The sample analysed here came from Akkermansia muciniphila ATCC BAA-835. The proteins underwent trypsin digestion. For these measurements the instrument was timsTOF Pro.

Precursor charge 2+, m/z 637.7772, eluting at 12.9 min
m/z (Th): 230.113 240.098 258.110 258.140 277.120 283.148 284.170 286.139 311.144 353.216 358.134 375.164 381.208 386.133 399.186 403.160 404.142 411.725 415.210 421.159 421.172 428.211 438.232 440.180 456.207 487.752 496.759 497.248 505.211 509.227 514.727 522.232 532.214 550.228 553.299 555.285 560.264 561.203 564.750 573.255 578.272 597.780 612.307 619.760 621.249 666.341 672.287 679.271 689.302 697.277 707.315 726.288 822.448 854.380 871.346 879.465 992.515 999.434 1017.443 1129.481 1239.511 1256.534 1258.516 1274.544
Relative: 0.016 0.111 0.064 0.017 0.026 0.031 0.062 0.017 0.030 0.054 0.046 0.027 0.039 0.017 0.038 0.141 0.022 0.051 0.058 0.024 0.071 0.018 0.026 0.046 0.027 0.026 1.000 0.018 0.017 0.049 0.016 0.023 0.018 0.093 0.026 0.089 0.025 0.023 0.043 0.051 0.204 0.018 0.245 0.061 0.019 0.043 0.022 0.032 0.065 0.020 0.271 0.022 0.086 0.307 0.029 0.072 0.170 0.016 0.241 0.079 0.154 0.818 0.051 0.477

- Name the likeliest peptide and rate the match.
  1. EQYFEYMHK	high, 99%

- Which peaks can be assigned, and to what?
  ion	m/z
a2	230.113
b2-H2O	240.098
b2	258.110
y2	284.170
b3-H2O	403.160
b3-NH3	404.142
y3	415.210
b3	421.172
internal YFE	440.180
y7^2+	509.227
b4-H2O	550.228
y4-H2O	560.264
y8^2+	573.255
y4	578.272
b5-H2O	679.271
y5-H2O	689.302
b5	697.277
y5	707.315
y6	854.380
y7-H2O	999.434
y7	1017.443
prec	1274.544